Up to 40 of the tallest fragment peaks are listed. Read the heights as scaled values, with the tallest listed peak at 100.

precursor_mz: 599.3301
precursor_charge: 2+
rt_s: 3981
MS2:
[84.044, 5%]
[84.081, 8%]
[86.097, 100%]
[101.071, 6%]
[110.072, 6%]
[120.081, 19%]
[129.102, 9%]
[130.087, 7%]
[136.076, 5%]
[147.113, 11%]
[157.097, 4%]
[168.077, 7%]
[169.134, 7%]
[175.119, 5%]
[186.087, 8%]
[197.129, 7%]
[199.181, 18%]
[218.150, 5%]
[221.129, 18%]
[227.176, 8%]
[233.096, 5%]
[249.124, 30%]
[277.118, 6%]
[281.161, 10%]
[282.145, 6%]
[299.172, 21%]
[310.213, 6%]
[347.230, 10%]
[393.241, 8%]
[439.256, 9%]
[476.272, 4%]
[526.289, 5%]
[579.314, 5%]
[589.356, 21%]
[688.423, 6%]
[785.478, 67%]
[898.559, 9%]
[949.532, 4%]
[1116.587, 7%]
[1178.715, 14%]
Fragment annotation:
84.081: immonium K-17
86.097: immonium L/I
120.081: immonium F
129.102: y1-18
130.087: y1-17
147.113: y1
221.129: a2
249.124: b2
579.314: y5
949.532: y9
Best candidate: TFASIVGLDFK [strong]
Elemental formula: C57H88N12O16
Explained intensity: 41%
Source protein: AAA family ATPase (FUT82_11425, A0A0B7GT59)
Further peaks fit a co-eluting peptide: QGLLPVLESLK/2 at m/z 598.87, with b2 186.087, b3 299.172, y3 347.230, y4 476.272, y5 589.356, y6 688.423, y7 785.478, y8 898.559

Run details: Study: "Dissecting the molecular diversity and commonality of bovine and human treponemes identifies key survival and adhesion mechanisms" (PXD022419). Conditions of this sample: organism: Treponema phagedenis; material: cell pellet. Proteolytic enzyme: trypsin. Run on Q Exactive.